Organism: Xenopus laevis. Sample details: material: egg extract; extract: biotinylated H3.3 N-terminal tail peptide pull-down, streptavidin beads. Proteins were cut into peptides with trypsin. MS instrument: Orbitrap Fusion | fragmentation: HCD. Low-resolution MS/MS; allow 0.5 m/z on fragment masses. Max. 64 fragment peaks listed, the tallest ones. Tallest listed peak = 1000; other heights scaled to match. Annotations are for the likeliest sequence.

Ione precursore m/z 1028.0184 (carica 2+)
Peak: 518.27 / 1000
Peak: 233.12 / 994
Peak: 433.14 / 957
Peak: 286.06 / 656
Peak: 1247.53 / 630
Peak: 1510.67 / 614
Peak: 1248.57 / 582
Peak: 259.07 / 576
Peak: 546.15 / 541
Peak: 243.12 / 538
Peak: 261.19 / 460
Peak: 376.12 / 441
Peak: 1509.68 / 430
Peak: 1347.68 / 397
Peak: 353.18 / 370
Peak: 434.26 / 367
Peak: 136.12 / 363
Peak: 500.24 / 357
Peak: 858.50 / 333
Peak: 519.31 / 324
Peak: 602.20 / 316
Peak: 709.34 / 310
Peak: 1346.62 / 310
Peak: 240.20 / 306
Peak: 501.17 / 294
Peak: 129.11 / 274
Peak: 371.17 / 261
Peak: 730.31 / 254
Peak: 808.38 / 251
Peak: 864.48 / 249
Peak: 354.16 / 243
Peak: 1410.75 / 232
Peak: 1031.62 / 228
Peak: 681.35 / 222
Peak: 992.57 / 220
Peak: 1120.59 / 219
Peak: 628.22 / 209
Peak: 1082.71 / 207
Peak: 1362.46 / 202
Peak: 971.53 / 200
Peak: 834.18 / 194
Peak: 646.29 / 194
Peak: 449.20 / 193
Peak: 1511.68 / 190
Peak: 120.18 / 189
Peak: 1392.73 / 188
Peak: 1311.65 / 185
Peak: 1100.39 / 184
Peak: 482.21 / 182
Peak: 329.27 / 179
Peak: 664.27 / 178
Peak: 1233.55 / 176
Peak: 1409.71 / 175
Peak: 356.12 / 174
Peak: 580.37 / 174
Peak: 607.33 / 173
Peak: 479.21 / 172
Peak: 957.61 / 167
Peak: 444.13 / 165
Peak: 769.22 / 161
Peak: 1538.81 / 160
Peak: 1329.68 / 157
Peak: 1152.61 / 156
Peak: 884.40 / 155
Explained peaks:
- 518.27: y4
- 646.29: y5
- 1031.62: y9
- 1247.53: y11
- 1346.62: y12
- 1509.68: y13
- 261.19: b2
- 376.12: b3
- 433.14: b4
- 546.15: b5
- 709.34: b6
- 808.38: b7
- 1152.61: b10
- 1409.71: b13
- 259.07: y2-18
- 628.22: y5-18
- 1329.68: y12-17
- 243.12: b2-18
- 1392.73: b13-17
- 233.12: a2
- 681.35: a6
- 136.12: imm. Y
- 434.26: b4 isotope
- 519.31: y4 isotope
- 1248.57: y11 isotope
Peptide call: FLDGIYVSEKGTVQQLEE (prob. 99%)
PTMs: none | Molecular formula: C92H143N21O32 | Calculated monoisotopic mass: 2054.0208 Da | Cleavages seen: 10 of 17 | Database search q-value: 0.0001 | Neutral mass: 2054.022 Da | Residues whose order the peaks leave open: F1-L2, S8-E9, G11-V13, Q15-E18